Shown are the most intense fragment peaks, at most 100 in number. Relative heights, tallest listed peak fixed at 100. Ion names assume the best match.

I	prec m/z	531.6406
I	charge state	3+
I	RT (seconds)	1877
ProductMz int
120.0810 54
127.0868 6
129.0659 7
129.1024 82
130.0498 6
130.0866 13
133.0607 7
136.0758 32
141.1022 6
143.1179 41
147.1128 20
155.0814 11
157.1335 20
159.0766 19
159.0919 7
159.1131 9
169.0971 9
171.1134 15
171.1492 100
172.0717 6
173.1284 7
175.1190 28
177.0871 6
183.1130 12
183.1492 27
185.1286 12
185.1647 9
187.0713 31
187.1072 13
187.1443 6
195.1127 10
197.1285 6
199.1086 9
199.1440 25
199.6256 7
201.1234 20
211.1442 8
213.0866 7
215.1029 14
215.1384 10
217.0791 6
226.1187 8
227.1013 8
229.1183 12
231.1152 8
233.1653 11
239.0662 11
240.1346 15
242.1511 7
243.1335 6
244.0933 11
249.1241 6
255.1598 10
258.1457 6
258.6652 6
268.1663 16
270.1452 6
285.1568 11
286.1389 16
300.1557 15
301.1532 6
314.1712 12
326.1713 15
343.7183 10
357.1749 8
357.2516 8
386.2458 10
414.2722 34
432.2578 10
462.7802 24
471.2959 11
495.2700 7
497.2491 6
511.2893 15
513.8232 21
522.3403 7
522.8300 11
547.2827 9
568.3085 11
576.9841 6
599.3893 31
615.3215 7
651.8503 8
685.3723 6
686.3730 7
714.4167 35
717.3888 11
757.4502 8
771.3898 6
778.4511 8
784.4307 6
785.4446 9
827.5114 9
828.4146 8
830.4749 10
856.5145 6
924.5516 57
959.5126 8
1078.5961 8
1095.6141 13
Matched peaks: 129.1024 is y1-H2O, 130.0866 is y1-NH3, 147.1128 is y1, 171.1492 is a2, 199.1440 is b2, 242.1511 is ALG internal, 268.1663 is GPL internal, 285.1568 is LGN internal, 286.1389 is VDA internal, 300.1557 is DAL internal, 301.1532 is DGK internal, 314.1712 is b3, 326.1713 is PID internal, 357.1749 is DALG internal, 357.2516 is y3, 414.2722 is y4, 462.7802 is y9++, 511.2893 is y10-NH3++, 568.3085 is PIDGKG internal, 599.3893 is y6, 714.4167 is y7, 924.5516 is y9, 1078.5961 is y11-NH3, 1095.6141 is y11
Call: VVDALGNPIDGKGPLK
Reliability: 0.60
Runners-up: VVDALGNPIDGKGPIK [0.35]
I/L variants: identical fragment masses.

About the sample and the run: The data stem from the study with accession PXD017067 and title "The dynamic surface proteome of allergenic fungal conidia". Sample conditions: organism: Alternaria alternata; material: resting conidia. Protease: trypsin. Instrument of acquisition: Q Exactive.